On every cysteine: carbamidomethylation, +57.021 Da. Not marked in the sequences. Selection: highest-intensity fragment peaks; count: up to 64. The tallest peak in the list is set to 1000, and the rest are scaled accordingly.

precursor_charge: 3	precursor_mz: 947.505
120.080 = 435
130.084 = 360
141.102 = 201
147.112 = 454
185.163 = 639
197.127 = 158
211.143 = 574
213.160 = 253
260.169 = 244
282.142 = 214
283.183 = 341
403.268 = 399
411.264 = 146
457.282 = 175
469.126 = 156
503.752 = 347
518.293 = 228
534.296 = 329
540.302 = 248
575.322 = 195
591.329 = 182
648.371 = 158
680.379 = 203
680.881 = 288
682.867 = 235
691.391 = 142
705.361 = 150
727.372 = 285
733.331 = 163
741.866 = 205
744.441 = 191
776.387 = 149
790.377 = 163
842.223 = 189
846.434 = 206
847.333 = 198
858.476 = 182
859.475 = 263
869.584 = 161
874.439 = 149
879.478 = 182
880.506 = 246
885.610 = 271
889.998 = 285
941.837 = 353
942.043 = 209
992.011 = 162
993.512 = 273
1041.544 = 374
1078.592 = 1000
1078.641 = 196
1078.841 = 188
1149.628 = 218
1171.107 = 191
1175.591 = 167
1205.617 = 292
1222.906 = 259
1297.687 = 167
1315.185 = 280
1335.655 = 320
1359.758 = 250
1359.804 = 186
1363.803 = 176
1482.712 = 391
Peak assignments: imm. F at 120.080, y1-NH3 at 130.084, y1 at 147.112, a2 at 185.163, b2 at 213.160, y11(2+) at 575.322, y6 at 648.371, y13(2+) at 680.379, y13(2+) M+1 at 680.881, b9 at 858.476, y18(2+) at 992.011, y19(2+) at 1041.544, y10 at 1078.592, y11 at 1149.628, y23(2+) at 1205.617, y13 at 1359.758
Likeliest peptide: IVAFADAAVEPIDFPIAPVYAASMVLK with a sodium ion in place of a proton (+21.982 Da) (unlocalised)
Conf.: 40%
Close rivals: none close
Observed mass: 2839.493 Da

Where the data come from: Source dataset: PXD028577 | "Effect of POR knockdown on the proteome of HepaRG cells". The sample was taken from Homo sapiens. The protein sample was treated with trypsin for digestion. Note that the instrument was 6550 iFunnel Q-TOF LC/MS.